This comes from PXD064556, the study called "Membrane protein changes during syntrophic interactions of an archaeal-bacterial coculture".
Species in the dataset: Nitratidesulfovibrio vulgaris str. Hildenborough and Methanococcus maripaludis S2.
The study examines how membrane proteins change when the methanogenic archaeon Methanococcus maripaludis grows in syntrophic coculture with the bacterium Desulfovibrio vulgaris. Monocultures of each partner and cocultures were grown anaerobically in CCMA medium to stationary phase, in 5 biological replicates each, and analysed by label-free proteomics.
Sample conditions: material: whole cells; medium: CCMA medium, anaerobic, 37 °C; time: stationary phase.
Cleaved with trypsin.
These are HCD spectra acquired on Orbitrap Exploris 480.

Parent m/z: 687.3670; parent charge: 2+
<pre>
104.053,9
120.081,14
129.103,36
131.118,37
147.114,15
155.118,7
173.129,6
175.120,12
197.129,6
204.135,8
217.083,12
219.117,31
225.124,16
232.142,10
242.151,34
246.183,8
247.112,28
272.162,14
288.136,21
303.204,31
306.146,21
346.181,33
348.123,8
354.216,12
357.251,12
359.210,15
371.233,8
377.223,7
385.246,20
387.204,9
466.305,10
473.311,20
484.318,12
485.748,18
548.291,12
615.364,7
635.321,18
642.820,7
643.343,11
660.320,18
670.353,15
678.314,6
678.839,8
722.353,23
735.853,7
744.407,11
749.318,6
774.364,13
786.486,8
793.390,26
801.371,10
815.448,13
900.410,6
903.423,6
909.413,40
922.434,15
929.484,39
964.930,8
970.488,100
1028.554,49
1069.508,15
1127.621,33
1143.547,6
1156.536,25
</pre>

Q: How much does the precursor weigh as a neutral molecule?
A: Result 1372.719 Da; calc: (m/z − 1.00728) × 2.

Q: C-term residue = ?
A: Residue: arginine (R).

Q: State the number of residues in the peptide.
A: Residues: 13.

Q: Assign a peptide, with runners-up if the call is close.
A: M[+15.9949]VVVNAENAVVGR
ID confidence: almost certain
Other contenders: none

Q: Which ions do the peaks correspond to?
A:
175.12: y1
232.14: y2
615.36: y6
744.41: y7
815.45: y8
929.48: y9
1028.55: y10
1127.62: y11
247.11: b2
346.18: b3
219.12: a2
104.05: immonium M
Likely also present: LQSEMADKSFEASSGGGMVK [z=3] - y1 147.11, b2 242.15, y2 246.18, y3 377.22, y6 548.29, y7 635.32, y8 722.35, y9 793.39, b8 903.42, y10 922.43, y11 1069.51, y12 1156.54